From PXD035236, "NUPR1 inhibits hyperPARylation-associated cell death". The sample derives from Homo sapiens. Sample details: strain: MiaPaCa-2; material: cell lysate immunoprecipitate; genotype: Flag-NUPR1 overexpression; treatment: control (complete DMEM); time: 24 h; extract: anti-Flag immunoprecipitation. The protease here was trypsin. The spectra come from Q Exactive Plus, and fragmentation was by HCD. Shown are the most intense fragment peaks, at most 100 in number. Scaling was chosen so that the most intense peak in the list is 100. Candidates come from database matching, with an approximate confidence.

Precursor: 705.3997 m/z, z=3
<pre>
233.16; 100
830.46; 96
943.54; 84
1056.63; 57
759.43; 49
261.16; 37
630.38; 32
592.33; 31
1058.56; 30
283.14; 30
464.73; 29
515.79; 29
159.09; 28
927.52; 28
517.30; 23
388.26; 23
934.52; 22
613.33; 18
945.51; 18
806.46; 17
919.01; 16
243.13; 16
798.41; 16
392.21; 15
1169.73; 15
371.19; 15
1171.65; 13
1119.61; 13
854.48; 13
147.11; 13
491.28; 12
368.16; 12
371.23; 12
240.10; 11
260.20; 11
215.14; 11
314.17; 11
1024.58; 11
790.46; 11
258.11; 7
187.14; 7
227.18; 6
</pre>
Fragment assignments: 147.11 is y1 | 260.20 is y2 | 388.26 is y3 | 517.30 is y4 | 630.38 is y5 | 759.43 is y6 | 830.46 is y7 | 943.54 is y8 | 1056.63 is y9 | 1169.73 is y10 | 927.52 is y15(2+) | 261.16 is b2 | 1058.56 is b8 | 1171.65 is b9 | 371.23 is y3-NH3 | 854.48 is y14-NH3(2+) | 464.73 is b7-NH3(2+) | 233.16 is a2 | 215.14 is int. LE-CO | 227.18 is int. IL | 240.10 is int. EQ-H2O | 243.13 is int. LE | 258.11 is int. EQ | 314.17 is int. LAE | 371.19 is int. LEQ
Peptide call: FLEQQNK[Carbamidomethyl]ILLAELEQLK
Probability correct: 45%
Alternatives: FLE[Carbamidomethyl]QQNKILLAELEQLK (25%)
Measured neutral mass: 2113.177 Da